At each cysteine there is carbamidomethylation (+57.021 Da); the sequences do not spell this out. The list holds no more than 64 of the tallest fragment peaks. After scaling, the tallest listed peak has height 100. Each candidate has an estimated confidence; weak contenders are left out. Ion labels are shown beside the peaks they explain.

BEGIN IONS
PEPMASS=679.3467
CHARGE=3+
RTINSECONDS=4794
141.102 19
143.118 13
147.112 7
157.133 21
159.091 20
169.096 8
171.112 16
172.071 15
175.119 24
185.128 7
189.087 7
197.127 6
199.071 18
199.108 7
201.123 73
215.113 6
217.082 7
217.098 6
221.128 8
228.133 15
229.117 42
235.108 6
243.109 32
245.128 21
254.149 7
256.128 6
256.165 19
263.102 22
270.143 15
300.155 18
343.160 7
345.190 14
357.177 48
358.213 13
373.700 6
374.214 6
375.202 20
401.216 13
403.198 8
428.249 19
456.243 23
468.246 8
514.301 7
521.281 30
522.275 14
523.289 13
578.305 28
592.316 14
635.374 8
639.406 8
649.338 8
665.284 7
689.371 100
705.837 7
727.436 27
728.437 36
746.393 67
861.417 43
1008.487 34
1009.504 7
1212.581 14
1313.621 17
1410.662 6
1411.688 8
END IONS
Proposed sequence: unassigned

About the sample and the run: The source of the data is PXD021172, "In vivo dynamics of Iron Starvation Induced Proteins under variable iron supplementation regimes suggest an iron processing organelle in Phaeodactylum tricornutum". Source organism: Phaeodactylum tricornutum. Sample details: material: cells. Proteins were subjected to digestion with trypsin. Instrument used: Q Exactive Plus.